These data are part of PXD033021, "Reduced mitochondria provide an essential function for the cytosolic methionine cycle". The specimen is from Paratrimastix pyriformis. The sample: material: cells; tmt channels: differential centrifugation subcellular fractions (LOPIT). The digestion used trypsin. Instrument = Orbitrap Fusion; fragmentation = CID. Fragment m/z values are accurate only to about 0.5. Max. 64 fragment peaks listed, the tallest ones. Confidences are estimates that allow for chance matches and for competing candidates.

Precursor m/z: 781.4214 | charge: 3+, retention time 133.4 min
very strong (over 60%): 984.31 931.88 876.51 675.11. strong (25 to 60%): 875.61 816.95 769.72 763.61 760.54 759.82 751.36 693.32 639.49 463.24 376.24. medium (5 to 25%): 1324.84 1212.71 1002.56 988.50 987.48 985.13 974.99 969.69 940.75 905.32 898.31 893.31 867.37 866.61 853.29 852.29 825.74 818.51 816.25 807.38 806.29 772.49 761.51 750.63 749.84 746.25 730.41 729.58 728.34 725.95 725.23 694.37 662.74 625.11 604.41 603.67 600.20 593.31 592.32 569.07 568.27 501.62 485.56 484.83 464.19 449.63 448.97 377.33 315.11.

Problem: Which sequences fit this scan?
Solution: (+229.16)-FENTTEALAAATSLTESK(+229.16) (confidence 99%)

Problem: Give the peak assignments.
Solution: 376.24 y1 | 463.24 y2 | 464.19 y2 isotope | 592.32 y3 | 593.31 y3 isotope | 639.49 b10 2+ | 675.11 b11 2+ | 693.32 y4 | 694.37 y4 isotope | 725.23 b12 2+ | 806.29 y5 | 825.74 b14 2+ | 893.31 y6 | 940.75 b16 2+ | 984.31 b17 2+

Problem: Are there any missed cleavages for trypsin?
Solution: None present.

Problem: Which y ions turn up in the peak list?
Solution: y1, y2, y3, y4, y5 and y6.

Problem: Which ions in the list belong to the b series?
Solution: b10, b11, b12, b14, b16 and b17.

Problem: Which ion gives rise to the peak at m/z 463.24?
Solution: At m/z 463.24 the ion is y2, which denotes the last 2 residues (SK), charge 1+.